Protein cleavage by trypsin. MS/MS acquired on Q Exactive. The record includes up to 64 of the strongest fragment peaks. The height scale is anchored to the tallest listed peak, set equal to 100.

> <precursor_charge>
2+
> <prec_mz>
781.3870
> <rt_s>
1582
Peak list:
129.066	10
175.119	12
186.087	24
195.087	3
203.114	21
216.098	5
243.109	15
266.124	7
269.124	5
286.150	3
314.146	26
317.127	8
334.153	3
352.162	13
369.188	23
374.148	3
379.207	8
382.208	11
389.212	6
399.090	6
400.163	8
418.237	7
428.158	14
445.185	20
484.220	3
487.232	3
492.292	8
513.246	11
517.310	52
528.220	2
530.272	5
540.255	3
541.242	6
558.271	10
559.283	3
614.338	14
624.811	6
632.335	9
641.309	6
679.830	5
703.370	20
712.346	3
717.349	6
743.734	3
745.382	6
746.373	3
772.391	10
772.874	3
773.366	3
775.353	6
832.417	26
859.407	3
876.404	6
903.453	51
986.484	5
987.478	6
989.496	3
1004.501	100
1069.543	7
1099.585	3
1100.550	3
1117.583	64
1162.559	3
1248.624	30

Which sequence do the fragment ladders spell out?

Given a precursor m/z of 781.3870 and a charge of 2+, the neutral mass equals 1560.759 Da.

In the y series, reading runs from the C-terminus and begins at water plus a proton (19.018):
y(n) 418.237: +399.219 = a gap that this step does not resolve
y(n) 517.310: +99.073 = V
y(n) 632.335: +115.025 = D
y(n) 703.370: +71.035 = A
y(n) 832.417: +129.047 = E
y(n) 903.453: +71.036 = A
y(n) 1004.501: +101.048 = T
y(n) 1117.583: +113.082 = L/I
y(n) 1248.624: +131.041 = M
From the last y ion up to MH+: 313.14 = a gap that this step does not resolve

Stepping through the b ions from the N-terminus, beginning from a proton (1.007):
b(n) 129.066: +128.059 = a gap that fits Q, or A + G (order open)
b(n) 186.087: +57.021 = G
b(n) 314.146: +128.059 = Q
b(n) 445.185: +131.039 = M
b(n) 558.271: +113.086 = L/I
b(n) 859.407: +301.136 = a gap that this step does not resolve

So far the sequence reads (128.059 Da)GQMLTAEADV(399.219 Da), with masses in place of the unread parts. L = Leu or Ile.

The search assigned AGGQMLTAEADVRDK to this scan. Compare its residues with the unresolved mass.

- AG: calculated 128.059, observed 128.059
- RDK: calculated 399.223, observed 399.219
The peptide's calculated mass is 1560.757 Da.

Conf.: almost certain
Identified fragments:
b2	129.066
b3	186.087
GGQ internal	243.109
a4	286.150
b4	314.146
GQM internal	317.127
GGQM internal	374.148
y3	418.237
b5-NH3	428.158
b5	445.185
y4	517.310
a6	530.272
b6-H2O	540.255
b6-NH3	541.242
b6	558.271
y11++	624.811
y5	632.335
b7-H2O	641.309
y6	703.370
b8-H2O	712.346
y13++	717.349
precursor-NH3++	772.874
y7	832.417
b9	859.407
y8	903.453
y9-H2O	986.484
y9-NH3	987.478
y9	1004.501
y10-H2O	1099.585
y10-NH3	1100.550
y10	1117.583
y11	1248.624